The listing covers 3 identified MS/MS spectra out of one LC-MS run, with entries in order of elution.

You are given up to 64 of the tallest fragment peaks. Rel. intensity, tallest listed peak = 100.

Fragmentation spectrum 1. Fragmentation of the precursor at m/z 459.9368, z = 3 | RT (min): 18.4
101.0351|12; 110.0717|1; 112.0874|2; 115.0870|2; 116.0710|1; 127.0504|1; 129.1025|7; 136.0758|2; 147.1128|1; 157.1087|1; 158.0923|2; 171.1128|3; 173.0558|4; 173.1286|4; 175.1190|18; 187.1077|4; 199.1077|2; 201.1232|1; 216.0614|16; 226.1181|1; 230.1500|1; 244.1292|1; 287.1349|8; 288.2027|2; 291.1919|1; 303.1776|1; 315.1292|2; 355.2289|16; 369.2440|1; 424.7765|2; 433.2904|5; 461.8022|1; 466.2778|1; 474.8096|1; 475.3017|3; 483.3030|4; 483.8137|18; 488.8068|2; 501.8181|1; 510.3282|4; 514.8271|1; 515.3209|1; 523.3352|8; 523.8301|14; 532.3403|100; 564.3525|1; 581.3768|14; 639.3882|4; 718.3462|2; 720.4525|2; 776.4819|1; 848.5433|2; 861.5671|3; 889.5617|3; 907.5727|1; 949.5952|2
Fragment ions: y1 at 175.1190; y2 at 288.2027; y5 at 581.3768; y5(2+) at 291.1919; y6(2+) at 369.2440; y7(2+) at 433.2904; y8(2+) at 483.8137; y9(2+) at 532.3403; y9(3+) at 355.2289; y11(2+) at 639.3882; b1 at 101.0351; b2 at 216.0614; b3 at 315.1292; y1-18 at 157.1087; y1-17 at 158.0923; y5-17 at 564.3525; y6-17 at 720.4525; y7-17 at 848.5433; y7-17(2+) at 424.7765; y8-17 at 949.5952; y8-18(2+) at 474.8096; y8-17(2+) at 475.3017; y9-18(2+) at 523.3352; y9-17(2+) at 523.8301; a3 at 287.1349; int PT-28 at 171.1128; int PT at 199.1077; int TK at 230.1500; int PTKR at 483.3030; Imm-R-17 at 112.0874
Putative peptide: [+43.0058]-GDVPTKRPPVLR
Confidence: 99%

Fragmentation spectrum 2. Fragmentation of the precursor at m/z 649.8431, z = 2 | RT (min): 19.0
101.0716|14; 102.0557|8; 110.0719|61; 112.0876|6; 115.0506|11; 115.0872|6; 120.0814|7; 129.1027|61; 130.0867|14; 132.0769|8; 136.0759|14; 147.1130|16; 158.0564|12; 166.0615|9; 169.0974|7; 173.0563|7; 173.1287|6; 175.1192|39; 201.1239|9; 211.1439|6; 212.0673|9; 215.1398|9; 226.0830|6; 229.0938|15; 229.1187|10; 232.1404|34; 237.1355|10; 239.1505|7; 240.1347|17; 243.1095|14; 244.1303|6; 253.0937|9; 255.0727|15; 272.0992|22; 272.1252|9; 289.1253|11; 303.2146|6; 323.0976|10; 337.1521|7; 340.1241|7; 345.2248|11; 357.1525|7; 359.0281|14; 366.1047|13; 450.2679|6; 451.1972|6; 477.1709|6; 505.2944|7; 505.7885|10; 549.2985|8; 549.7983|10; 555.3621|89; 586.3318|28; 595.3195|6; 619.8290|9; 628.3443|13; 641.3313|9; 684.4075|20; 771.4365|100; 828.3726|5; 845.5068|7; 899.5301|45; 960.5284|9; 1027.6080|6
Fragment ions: y1 at 175.1192; y2 at 232.1404; y3 at 345.2248; y5 at 555.3621; y6 at 684.4075; y7 at 771.4365; y8 at 899.5301; y8(2+) at 450.2679; b1 at 158.0564; b2 at 272.0992; y9-18(2+) at 505.2944; y9-17(2+) at 505.7885; b2-17 at 255.0727; precursor-17(2+) at 641.3313; int PL at 211.1439; int NQ at 243.1095; Imm-Q at 101.0716; Imm-E at 102.0557; Imm-R-17 at 112.0876
Putative peptide: [+43.0058]-NNQKSEPLIGR
Confidence: 99%

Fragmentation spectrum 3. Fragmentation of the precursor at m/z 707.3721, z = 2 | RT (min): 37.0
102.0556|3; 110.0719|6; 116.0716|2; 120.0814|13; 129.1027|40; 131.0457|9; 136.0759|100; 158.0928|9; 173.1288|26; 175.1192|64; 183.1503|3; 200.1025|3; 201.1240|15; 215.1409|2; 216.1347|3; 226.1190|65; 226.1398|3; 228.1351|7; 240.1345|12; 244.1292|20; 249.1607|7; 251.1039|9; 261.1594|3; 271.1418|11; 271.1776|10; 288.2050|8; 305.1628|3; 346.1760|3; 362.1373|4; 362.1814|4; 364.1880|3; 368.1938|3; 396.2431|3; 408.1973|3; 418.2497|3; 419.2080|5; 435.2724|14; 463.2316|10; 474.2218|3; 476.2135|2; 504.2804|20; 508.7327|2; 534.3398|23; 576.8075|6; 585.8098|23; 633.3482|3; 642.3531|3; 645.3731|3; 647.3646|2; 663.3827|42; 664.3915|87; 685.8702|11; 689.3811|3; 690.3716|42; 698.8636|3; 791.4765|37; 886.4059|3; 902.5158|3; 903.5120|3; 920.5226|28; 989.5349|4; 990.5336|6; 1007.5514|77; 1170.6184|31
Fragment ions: y1 at 175.1192; y2 at 288.2050; y3 at 435.2724; y4 at 534.3398; y5 at 663.3827; y6 at 791.4765; y6(2+) at 396.2431; y7 at 920.5226; y8 at 1007.5514; y8(2+) at 504.2804; y9 at 1170.6184; y9(2+) at 585.8098; y10(2+) at 642.3531; b1 at 131.0457; b2 at 244.1292; y1-17 at 158.0928; y2-17 at 271.1776; y3-17 at 418.2497; y5-18 at 645.3731; y7-18 at 902.5158; y8-18 at 989.5349; y8-17 at 990.5336; y9-18(2+) at 576.8075; y10-18(2+) at 633.3482; b2-18 at 226.1190; b4-18 at 476.2135; a2 at 216.1347; precursor-17(2+) at 698.8636; int YS at 251.1039; int FI at 261.1594; int LYS-18 at 346.1760; int LYS at 364.1880; int SEKE at 474.2218; Imm-E at 102.0556; Imm-F at 120.0814; Imm-Y at 136.0759; y7-18 13C at 903.5120
Putative peptide: [+43.0058]-SLYSEKEVFIR
Confidence: 99%

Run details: The biological source of the sample is Homo sapiens. The sample: material: lung tissue; clinical group: lung squamous cell carcinoma tumor; method: label-free LC-MS/MS, Q Exactive, basic reversed-phase fractionation; fraction: bRPLC fraction 01. For digestion, trypsin was used. The method of fragmentation was HCD.